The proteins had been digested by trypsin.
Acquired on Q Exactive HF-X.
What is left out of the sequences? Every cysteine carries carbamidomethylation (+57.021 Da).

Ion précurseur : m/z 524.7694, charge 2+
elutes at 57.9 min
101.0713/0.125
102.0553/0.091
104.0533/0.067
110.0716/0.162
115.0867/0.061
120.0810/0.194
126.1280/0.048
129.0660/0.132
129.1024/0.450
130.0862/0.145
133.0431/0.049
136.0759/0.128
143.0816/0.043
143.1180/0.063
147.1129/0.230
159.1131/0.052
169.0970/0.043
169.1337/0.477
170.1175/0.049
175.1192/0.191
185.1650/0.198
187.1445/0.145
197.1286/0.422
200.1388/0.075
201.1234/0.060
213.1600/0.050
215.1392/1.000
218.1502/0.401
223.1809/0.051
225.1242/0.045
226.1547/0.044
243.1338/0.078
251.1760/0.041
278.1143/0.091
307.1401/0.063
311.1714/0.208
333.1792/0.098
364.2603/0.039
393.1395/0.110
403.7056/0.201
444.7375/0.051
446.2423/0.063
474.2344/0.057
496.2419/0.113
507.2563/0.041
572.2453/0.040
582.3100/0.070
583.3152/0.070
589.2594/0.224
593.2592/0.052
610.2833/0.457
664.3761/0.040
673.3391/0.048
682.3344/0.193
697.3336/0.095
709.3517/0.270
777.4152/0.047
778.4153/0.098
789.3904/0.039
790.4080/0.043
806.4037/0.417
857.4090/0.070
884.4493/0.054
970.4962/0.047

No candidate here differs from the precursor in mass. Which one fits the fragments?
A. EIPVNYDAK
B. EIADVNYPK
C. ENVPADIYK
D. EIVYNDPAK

EIPVNYDAK, choice A. The counts of b and y ions that match are 9 for A, 4 for B, 1 for C and 5 for D.

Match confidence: 0.99
Annotation: 102.06 a1, 129.10 y1-H2O, 130.09 y1-NH3, 136.08 imm(Y), 147.11 y1, 169.13 internal PV-CO, 197.13 internal PV, 200.14 y2-H2O, 201.12 y2-NH3, 215.14 a2, 218.15 y2, 225.12 b2-H2O, 243.13 b2, 278.11 internal NY, 311.17 internal PVN, 333.18 y3, 393.14 internal NYD, 403.71 y7^2, 474.23 internal PVNY, 496.24 y4, 589.26 internal PVNYD, 593.26 y5-NH3, 610.28 y5, 709.35 y6, 806.40 y7